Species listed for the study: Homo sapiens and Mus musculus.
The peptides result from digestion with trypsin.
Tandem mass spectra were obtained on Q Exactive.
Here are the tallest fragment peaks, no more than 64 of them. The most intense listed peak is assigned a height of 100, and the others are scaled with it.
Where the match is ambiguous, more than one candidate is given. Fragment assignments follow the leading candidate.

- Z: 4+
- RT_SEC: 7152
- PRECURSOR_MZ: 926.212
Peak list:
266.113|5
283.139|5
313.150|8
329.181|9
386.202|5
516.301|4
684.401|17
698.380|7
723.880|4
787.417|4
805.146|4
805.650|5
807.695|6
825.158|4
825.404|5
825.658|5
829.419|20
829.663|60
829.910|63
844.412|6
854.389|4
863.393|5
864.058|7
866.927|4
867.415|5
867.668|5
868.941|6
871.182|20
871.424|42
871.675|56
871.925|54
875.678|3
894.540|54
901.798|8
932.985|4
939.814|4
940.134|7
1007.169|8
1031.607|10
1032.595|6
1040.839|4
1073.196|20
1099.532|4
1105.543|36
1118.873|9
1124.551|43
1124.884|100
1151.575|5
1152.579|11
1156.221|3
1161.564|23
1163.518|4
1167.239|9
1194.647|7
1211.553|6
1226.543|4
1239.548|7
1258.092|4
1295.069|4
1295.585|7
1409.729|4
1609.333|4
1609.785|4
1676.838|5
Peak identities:
894.540,y8
684.401,y6
1031.607,y9
1194.647,y10
868.941,y15++
516.301,y9++
787.417,y14++
932.985,y16++
Candidate: TEQGPPSSEYIFERESKYGAHNYHPLPVALER, probability 0.60
Precursor neutral mass: 3700.819 Da